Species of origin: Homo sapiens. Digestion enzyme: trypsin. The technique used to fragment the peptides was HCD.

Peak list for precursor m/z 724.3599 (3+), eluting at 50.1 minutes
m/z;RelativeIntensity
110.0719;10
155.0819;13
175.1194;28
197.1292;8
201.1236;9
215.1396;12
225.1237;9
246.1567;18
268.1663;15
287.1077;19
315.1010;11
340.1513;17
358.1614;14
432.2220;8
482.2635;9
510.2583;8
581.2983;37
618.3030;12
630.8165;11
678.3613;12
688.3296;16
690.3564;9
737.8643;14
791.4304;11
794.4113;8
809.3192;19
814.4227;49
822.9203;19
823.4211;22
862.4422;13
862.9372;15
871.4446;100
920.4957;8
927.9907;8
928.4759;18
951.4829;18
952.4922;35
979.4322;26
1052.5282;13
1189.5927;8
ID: [+43.0058]-C[+57.0215]ILPGLVDAHTHPVWAGER (strong)
PTMs: carbamylation on the N-terminus and carbamidomethylation on C1
Chemical formula: C96H147N29O27S
Monoisotopic mass: 2170.0742 Da
Precursor error: -7.5 ppm
Intensity explained: 64%
Cleavages seen: 14 of 18
Source protein: Probable imidazolonepropionase (AMDHD1, Q96NU7)
Residues: 78-96
Stretches of unproven order: C1-I2, P13-V14, A16-E18
Assignments: y1 175.1194, y4 432.2220, y5 618.3030, y7 814.4227, y8 951.4829, y9 1052.5282, y10 1189.5927, y11^2 630.8165, y12^2 688.3296, y13^2 737.8643, y14^2 794.4113, y15^2 822.9203, y16^2 871.4446, y16^3 581.2983, y17^2 927.9907, y16-18^2 862.4422, y16-17^2 862.9372, internal-PG 155.0819, internal-PV 197.1292, internal-LPG 268.1663, internal-PGLVD 482.2635, imm. H 110.0719, y15^2 13C 823.4211